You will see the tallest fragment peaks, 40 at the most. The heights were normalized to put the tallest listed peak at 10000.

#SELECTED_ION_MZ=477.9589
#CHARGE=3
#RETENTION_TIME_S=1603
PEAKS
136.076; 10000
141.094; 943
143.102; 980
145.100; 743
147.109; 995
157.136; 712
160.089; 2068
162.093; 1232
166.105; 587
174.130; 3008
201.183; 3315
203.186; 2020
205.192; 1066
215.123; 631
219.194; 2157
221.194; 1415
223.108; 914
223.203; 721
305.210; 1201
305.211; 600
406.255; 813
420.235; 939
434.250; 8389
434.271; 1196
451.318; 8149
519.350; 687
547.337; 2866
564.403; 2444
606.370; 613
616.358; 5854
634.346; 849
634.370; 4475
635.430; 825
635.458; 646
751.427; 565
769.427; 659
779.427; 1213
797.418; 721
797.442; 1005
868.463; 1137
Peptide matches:
  (+304.21)-EISYAIK(+304.21) (prob. 99%)
Mods: an iTRAQ 8-plex tag on the N-terminus and an iTRAQ 8-plex tag on K7
Elemental formula: C52[13C]14H110N14[15N]2O18
Matched intensity: 63%
Backbone bonds with an ion: 6 of 6
Precursor neutral mass: 1430.855 Da
Order not shown by the fragments: none
Labelled peaks:
451.318  y1
564.403  y2
635.430  y3
434.250  b1
547.337  b2
634.370  b3
797.442  b4
868.463  b5
434.271  y5-H2O^2+
616.358  b3-H2O
779.427  b4-H2O
406.255  a1
519.350  a2
606.370  a3
136.076  imm(Y)
305.211  whole tag

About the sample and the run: The sample is from Mus musculus. Recorded for this sample: material: cultured fibroblast cells; time: 24 h treatment; medium: DMEM with 10% fetal bovine serum; mixed in run: normal NIH-3T3 and Ras-transformed NIH-3T3 cells treated with vehicle (DMSO), geldanamycin, PU-H71 or pochoxime A. Protease: trypsin. Spectrometer: TripleTOF 5600.